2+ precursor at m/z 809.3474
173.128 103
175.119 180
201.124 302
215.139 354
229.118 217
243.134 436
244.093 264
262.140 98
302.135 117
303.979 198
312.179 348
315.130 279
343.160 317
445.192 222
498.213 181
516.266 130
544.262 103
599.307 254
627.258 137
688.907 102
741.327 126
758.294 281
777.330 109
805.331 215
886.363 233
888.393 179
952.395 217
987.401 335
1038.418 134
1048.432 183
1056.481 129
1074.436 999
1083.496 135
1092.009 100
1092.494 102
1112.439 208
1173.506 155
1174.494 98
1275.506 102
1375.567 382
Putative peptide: LESDVSTQMEYC(cam)R
Probability correct: 99%
Mods: carbamidomethylation on C12
Formula: C65H104N18O26S2
Error: -0.5 ppm
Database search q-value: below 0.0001
Protein: Fibrinogen beta chain (FGB, P02676)
Position in protein: 189-201
Taxon: Bos taurus
Observed mass: 1616.680 Da
Interpreted peaks: y1 (175.119) | y3 (498.213) | y4 (627.258) | y5 (758.294) | y6 (886.363) | y7 (987.401) | y8 (1074.436) | y9 (1173.506) | y11 (1375.567) | b2 (243.134) | b4 (445.192) | b5 (544.262) | a2 (215.139) | a5 (516.266) | int. SDV (302.135)

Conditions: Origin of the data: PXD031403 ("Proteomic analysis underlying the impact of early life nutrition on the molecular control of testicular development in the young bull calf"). Sampled organism(s): Bos taurus. The peptides come from proteins digested with trypsin. Acquisition details: instrument Q Exactive, fragmentation HCD.